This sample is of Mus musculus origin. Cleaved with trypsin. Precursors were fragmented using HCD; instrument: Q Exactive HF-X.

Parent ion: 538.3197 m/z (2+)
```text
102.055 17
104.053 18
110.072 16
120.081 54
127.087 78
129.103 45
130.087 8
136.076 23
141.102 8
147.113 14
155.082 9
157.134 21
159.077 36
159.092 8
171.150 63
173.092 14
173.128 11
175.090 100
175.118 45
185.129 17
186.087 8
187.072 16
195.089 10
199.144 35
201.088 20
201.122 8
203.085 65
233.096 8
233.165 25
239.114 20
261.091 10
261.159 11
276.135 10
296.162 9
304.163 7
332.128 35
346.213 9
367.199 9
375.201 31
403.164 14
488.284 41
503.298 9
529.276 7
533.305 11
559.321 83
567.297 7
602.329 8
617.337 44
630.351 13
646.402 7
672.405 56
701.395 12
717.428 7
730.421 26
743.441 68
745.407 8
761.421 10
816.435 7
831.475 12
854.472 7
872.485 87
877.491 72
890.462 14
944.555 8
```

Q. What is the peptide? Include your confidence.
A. {"VVFLNTQVR": "firm"}

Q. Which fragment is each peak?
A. 877.491 y7, 171.150 a2, 120.081 Imm-F, 175.118 y1, 617.337 y5, 199.144 b2, 375.201 internal-FLN, 730.421 y6, 346.213 b3, 503.298 y4

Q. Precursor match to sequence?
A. Error in ppm: +5.8 (calculated m/z 538.3166).